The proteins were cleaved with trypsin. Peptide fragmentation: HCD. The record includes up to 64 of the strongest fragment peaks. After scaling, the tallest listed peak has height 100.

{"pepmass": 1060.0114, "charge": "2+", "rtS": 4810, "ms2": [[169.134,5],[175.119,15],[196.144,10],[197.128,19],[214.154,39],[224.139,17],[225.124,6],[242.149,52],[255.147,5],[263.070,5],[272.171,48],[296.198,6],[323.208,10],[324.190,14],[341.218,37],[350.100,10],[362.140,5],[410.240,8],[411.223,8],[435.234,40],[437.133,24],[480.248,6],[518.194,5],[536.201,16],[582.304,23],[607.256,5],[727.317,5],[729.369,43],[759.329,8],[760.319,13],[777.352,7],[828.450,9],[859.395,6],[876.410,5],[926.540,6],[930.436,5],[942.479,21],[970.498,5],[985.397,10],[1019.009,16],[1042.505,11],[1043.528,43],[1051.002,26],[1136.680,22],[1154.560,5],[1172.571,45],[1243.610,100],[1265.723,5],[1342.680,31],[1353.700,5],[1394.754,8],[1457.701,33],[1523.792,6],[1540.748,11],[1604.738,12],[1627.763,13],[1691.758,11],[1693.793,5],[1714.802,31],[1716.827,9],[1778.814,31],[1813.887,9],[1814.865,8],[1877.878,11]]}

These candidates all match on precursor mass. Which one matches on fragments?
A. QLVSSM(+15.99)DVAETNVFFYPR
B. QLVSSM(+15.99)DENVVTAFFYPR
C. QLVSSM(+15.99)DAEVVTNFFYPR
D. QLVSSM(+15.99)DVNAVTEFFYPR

The answer is A. Ion matches (b and y): 18 for A, 14 for B, 15 for C and 16 for D.

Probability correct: 99%
Marked peaks: 1243.610 -> y10; 242.149 -> b2; 272.171 -> y2; 1172.571 -> y9; 1043.528 -> y8; 729.369 -> y5; 435.234 -> y3; 214.154 -> a2; 341.218 -> b3; 1457.701 -> y12; 1778.814 -> y15; 1342.680 -> y11; 1714.802 -> y15-64; 1051.002 -> parent-18^2+; 437.133 -> int. SSM(+15.99)D; 582.304 -> y4; 942.479 -> y7; 224.139 -> b2-18; 175.119 -> y1; 324.190 -> b3-17; 1627.763 -> y14-64; 760.319 -> b7-17; 1604.738 -> y13; 1691.758 -> y14; 1540.748 -> y13-64; 1877.878 -> y16; 323.208 -> b3-18; 350.100 -> int. SM(+15.99)D; 759.329 -> b7-18; 411.223 -> b4-17; 410.240 -> b4-18; 225.124 -> b2-17; 876.410 -> b8; 1154.560 -> y9-18; 263.070 -> int. M(+15.99)D; 255.147 -> y2-17; 362.140 -> int. M(+15.99)DV